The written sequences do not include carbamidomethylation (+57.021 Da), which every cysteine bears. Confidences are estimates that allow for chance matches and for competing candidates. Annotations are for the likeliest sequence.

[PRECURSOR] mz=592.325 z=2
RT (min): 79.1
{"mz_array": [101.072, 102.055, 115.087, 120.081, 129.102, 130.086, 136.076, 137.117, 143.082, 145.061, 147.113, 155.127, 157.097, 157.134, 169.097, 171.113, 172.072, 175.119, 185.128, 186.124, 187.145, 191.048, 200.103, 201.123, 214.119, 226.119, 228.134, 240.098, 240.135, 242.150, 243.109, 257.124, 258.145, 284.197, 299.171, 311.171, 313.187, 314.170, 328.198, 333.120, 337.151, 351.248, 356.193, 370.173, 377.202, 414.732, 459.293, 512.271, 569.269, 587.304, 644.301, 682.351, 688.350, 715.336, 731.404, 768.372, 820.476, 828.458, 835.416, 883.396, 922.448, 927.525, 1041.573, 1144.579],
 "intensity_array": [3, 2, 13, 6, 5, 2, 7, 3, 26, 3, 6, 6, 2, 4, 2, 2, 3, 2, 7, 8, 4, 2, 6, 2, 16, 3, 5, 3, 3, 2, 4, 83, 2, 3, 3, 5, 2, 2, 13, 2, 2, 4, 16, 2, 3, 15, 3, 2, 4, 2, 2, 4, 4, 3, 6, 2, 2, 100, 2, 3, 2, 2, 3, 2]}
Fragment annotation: 147.113 is y1; 459.293 is y4; 731.404 is y7; 828.458 is y8; 414.732 is y8^2; 927.525 is y9; 1041.573 is y10; 143.082 is b1; 257.124 is b2; 356.193 is b3; 129.102 is y1-18; 130.086 is y1-17; 240.098 is b2-17; 115.087 is a1; 328.198 is a3; 145.061 is int GS; 186.124 is int NV-28; 200.103 is int QA; 214.119 is int NV; 242.150 is int QL; 311.171 is int NVP; 313.187 is int AQL; 370.173 is int PGSQ; 569.269 is int PGSQAQ; 101.072 is immonium Q
Leading candidate: [Carbamyl]-VNVPGSQAQLK [almost certain]
Modifications: carbamylation on the N-terminus | Formula: C50H86N16O17 | Intensity explained: 74% | Bond coverage: 6 of 10 | Source protein: Nucleobindin-1 (NUCB1, Q02818) | Measured neutral mass: 1182.635 Da

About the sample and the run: This one is from Homo sapiens. Protease: trypsin. Fragmentation: HCD.